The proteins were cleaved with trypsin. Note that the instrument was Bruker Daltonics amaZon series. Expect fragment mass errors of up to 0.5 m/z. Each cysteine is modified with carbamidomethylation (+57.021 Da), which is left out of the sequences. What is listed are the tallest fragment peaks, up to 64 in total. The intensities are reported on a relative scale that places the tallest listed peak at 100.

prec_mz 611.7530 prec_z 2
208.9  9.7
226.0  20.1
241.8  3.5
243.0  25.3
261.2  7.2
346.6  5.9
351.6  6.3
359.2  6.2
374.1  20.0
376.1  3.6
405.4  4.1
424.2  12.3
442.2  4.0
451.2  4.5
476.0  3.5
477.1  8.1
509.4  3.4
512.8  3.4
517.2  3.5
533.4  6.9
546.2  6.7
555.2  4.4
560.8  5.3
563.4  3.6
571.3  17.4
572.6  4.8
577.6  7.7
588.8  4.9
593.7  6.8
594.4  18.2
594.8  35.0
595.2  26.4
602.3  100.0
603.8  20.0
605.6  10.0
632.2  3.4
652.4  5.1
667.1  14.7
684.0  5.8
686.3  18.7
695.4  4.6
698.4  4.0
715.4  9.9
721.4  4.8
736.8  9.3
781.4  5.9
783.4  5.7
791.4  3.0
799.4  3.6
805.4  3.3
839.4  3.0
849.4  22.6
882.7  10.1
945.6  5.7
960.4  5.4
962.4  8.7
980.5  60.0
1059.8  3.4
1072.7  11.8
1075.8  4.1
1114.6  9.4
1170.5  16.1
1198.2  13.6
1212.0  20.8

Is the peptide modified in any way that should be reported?
The answer is no.

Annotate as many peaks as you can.
y2 +NK 261.2; y3 +Y 424.2; y4 +F 571.3; y5 +D 686.3; y6 +Y 849.4; y7 +M 980.5; b2 +NQ 243.0; b3 +M 374.1; b5 +YD 652.4; b6 +F 799.4; b7 +Y 962.4; b2-NH3 226.0; b6-H2O 781.4; precursor-H2O++ 602.3

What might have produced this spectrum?
NQMYDFYNK 0.99

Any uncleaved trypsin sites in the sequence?
None were missed.